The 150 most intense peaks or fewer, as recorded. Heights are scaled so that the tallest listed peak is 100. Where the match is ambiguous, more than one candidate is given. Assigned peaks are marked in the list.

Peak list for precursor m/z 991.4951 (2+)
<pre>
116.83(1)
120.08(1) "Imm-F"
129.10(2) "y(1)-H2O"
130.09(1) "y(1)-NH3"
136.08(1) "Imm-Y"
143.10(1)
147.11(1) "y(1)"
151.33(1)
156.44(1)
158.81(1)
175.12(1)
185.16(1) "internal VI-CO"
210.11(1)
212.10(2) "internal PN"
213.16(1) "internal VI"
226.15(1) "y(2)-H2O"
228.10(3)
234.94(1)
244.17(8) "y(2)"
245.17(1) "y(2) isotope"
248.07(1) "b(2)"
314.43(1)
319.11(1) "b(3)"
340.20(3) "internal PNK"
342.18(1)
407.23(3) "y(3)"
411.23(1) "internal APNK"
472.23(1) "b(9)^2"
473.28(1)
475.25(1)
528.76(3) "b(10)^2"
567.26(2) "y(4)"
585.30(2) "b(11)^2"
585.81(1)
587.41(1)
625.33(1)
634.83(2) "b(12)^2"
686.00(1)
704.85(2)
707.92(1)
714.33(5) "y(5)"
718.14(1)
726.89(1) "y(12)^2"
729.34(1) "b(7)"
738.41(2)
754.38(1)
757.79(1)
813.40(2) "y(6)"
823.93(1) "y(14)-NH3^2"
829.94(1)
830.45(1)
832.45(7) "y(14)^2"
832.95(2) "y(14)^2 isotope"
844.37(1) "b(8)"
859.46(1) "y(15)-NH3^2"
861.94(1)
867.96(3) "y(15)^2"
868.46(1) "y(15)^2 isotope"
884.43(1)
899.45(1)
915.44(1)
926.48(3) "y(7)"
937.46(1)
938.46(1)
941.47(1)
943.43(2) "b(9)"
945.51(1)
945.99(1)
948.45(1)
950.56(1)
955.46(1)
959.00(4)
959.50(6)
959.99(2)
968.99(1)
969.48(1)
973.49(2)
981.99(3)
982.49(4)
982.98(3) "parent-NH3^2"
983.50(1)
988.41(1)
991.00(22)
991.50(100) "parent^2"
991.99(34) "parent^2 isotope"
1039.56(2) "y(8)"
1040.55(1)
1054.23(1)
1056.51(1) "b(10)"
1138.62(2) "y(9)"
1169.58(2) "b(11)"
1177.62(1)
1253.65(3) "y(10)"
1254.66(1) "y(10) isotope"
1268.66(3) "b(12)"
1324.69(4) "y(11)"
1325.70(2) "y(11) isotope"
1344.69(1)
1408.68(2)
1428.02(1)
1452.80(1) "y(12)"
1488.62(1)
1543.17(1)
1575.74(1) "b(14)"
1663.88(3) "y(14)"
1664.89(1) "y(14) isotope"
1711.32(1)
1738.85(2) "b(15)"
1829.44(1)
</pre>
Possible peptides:
  SC[Carbamidomethyl]APNKADVILVFC[Carbamidomethyl]YPK, confident, 99%
Mods: carbamidomethylation on C2 and carbamidomethylation on C14
Theoretical neutral mass: 1980.9801 Da
Mass error: -2.3 ppm

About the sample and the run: Sample details: run type: standard. How were the ions fragmented? By HCD. The sample consists of synthetic peptides.